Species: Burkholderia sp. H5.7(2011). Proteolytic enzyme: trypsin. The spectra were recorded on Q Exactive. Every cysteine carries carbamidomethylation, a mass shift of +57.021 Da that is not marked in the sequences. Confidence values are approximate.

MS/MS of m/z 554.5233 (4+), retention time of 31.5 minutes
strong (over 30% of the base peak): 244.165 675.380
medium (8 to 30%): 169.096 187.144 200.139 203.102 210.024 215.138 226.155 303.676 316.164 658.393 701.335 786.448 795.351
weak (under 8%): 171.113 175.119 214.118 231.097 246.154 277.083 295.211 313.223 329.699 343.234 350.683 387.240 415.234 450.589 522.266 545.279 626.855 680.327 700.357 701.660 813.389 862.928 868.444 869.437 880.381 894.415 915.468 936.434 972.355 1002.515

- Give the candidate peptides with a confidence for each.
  {"ITEM[Oxidation]VHNEDKSEGAPAFVPK": 0.99}

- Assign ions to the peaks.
  169.10: internal AP, 187.14: a2, 203.10: internal TE-CO, 215.14: b2, 226.16: y2-H2O, 231.10: internal TE, 244.17: y2, 277.08: internal EM[Oxidation], 316.16: internal PAF, 329.70: y6++, 343.23: y3, 415.23: internal PAFV, 658.39: y6, 701.34: y19+++, 786.45: y8, 813.39: y15++, 862.93: y16++, 936.43: y17++, 1002.52: y10

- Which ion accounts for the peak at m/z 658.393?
  Ion: y6. m/z: 658.393. Corresponds to the last 6 residues (PAFVPK), charge 1+.